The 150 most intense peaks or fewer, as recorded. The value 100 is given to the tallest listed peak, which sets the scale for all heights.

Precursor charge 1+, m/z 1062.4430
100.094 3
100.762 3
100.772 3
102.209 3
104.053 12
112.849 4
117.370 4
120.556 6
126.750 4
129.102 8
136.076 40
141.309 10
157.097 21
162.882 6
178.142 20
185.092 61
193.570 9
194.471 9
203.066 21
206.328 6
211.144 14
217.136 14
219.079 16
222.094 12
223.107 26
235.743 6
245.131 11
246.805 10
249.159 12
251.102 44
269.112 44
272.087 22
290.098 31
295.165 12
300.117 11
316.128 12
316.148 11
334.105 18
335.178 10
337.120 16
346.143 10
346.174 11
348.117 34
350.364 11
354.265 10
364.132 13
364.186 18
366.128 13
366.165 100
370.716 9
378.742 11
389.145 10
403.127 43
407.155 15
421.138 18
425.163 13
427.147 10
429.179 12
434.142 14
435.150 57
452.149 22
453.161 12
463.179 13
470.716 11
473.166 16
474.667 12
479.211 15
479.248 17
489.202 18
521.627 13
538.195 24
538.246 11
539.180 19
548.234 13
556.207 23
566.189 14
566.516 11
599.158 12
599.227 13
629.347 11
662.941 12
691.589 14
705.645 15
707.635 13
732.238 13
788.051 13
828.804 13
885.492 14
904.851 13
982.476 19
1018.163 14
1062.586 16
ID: MSDSYLPSY (0.99)
Modifications: none
Precursor mass error: -1.7 ppm
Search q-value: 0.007
From protein: YTH domain-containing family protein 2 (YTHDF2, Q9Y5A9)
Species: Homo sapiens
Observed mass: 1061.436 Da
Order not shown by the fragments: M1-S2, S8-Y9
Ions assigned:
104.053 → Imm-M
136.076 → Imm-Y
219.079 → b2
251.102 → y2-H2O
269.112 → y2
272.087 → int. SDS-H2O
290.098 → int. SDS
334.105 → b3
346.174 → int. SYL-H2O
348.117 → int. DSY-H2O
364.186 → int. SYL
366.128 → int. DSY
366.165 → y3
403.127 → b4-H2O
421.138 → b4
453.161 → int. SDSY
479.211 → int. DSYL
479.248 → y4
566.189 → b5-H2O

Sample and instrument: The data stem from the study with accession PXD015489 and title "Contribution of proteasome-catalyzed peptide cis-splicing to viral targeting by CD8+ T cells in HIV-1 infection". Species sampled: Homo sapiens. The peptides were analyzed without enzymatic digestion. Which instrument? Orbitrap Fusion Lumos.